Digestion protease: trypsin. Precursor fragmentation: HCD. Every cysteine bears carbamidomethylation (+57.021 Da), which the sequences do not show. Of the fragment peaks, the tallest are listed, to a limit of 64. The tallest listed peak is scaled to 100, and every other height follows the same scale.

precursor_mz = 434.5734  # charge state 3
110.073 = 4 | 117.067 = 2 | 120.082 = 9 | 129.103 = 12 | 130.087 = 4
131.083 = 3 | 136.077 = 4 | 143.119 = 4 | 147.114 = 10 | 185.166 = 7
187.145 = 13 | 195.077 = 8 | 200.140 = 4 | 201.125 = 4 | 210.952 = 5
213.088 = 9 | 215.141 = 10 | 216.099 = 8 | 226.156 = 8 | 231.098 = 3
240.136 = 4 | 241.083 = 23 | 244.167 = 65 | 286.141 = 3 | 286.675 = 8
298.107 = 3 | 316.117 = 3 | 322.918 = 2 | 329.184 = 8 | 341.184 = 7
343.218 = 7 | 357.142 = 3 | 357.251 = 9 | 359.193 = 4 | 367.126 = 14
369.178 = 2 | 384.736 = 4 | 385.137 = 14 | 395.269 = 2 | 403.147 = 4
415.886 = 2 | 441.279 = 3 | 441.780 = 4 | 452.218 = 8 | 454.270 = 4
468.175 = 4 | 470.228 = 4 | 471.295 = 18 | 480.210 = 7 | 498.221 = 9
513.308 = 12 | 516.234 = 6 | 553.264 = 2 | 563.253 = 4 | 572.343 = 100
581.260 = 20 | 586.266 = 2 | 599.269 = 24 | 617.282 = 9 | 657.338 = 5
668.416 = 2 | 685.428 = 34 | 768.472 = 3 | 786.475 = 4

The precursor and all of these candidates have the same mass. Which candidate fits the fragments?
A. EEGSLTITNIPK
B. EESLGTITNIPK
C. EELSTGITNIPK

A, sequence EEGSLTITNIPK. b and y ions matched: 13 for A, 11 for B and 9 for C.

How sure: 99%
Marked peaks:
m/z 572.343: y5
m/z 244.167: y2
m/z 685.428: y6
m/z 599.269: b6-H2O
m/z 241.083: b2-H2O
m/z 471.295: y4
m/z 385.137: b4-H2O
m/z 187.145: internal LT-CO
m/z 513.308: y10-H2O^2+
m/z 129.103: y1-H2O
m/z 147.114: y1
m/z 215.141: internal LT
m/z 617.282: b6
m/z 498.221: b5-H2O
m/z 357.251: y3
m/z 226.156: y2-H2O
m/z 216.099: internal TN
m/z 329.184: internal ITN
m/z 286.675: y5^2+
m/z 343.218: y6^2+
m/z 516.234: b5
m/z 403.147: b4
m/z 786.475: y7
m/z 201.125: internal SL
m/z 359.193: internal GSLT
m/z 384.736: y7-H2O^2+
m/z 454.270: y4-NH3
m/z 130.087: y1-NH3
m/z 316.117: b3
m/z 231.098: a2
m/z 441.279: y8-H2O^2+
m/z 298.107: b3-H2O
m/z 768.472: y7-H2O